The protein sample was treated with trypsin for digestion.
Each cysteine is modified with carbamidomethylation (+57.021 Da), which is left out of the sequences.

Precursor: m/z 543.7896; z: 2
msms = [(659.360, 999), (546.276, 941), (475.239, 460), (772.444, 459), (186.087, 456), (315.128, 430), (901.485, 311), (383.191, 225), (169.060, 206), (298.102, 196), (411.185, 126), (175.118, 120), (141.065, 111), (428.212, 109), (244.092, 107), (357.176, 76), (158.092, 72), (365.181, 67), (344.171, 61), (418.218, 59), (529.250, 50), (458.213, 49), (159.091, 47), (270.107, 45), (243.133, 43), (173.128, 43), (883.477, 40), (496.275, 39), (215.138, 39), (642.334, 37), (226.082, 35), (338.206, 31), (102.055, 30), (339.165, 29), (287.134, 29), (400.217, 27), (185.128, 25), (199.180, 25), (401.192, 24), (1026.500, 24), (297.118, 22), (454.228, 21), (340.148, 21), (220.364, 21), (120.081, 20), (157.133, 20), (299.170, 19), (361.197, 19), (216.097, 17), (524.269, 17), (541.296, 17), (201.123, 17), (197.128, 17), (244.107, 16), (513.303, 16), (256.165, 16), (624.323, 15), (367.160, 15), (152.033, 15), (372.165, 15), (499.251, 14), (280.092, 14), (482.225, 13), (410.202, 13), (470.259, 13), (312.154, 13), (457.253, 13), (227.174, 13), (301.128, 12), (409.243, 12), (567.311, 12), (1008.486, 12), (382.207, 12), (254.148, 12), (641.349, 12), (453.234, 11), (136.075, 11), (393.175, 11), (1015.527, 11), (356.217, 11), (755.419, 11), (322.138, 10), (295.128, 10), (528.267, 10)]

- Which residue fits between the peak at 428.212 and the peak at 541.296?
  The peaks are 113.084 apart, matching leucine or isoleucine (L/I) with residue mass 113.084.

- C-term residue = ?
  Residue: arginine (R).

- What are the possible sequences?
  ANELLAGGWR
Probability correct: 99%

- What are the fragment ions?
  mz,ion
659.360,y6
546.276,y5
475.239,y4
772.444,y7
186.087,b2
315.128,b3
901.485,y8
169.060,b2-NH3
298.102,b3-NH3
411.185,b4-NH3
175.118,y1
428.212,b4
244.092,int(NE)
357.176,int(NEL)
158.092,a2
344.171,y2-NH3
418.218,y3
529.250,y5-NH3
458.213,y4-NH3
159.091,immonium W
243.133,int(EL)
883.477,y8-H2O
215.138,int(EL-CO)
642.334,y6-NH3
226.082,int(NE-H2O)
338.206,int(ELL-H2O)
102.055,immonium E
339.165,int(NEL-H2O)
287.134,a3
400.217,a4
185.128,int(LA)
199.180,int(LL-CO)
401.192,y3-NH3
297.118,b3-H2O
157.133,int(LA-CO)
299.170,int(LAGG)
361.197,y2
216.097,int(NE-CO)
524.269,b5-NH3
541.296,b5
244.107,int(GW)
513.303,a5
372.165,int(AGGW)
410.202,b4-H2O
470.259,int(NELL)
227.174,int(LL)
301.128,int(GGW)
1015.527,y9
356.217,int(ELL)
755.419,y7-NH3

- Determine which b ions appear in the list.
  b2, b3, b4 and b5.